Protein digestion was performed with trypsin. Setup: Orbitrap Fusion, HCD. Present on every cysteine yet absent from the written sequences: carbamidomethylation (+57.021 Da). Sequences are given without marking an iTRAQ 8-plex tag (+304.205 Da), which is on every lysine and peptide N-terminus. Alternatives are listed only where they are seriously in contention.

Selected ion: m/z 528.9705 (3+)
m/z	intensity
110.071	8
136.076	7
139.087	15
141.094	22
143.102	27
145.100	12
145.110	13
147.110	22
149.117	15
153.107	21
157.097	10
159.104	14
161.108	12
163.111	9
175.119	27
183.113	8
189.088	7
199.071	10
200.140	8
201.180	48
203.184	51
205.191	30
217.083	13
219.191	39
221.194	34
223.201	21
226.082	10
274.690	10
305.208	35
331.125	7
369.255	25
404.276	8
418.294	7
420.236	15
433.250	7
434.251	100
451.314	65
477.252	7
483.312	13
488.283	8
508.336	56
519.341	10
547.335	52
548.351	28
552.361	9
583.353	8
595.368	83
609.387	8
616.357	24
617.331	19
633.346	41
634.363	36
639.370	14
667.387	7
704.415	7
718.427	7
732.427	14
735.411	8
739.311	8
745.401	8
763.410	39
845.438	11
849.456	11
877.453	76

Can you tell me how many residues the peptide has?
It has 9 residues.

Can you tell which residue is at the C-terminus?
The residue is lysine (K).

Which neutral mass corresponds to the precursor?
That works out to 1583.890 Da: (m/z − 1.00728) × 3.

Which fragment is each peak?
305.208,whole tag
331.125,internal SEN
434.251,b1
451.314,y1
508.336,y2
519.341,a2
547.335,b2
595.368,y3
616.357,b3-H2O
634.363,b3
735.411,a4
745.401,b4-H2O
763.410,b4
849.456,a5
877.453,b5

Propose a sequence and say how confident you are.
EISENISGK (99%)

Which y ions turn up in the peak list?
y1, y2 and y3.

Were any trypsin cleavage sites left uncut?
The peptide contains none.

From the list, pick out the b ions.
b1, b2, b3, b4 and b5.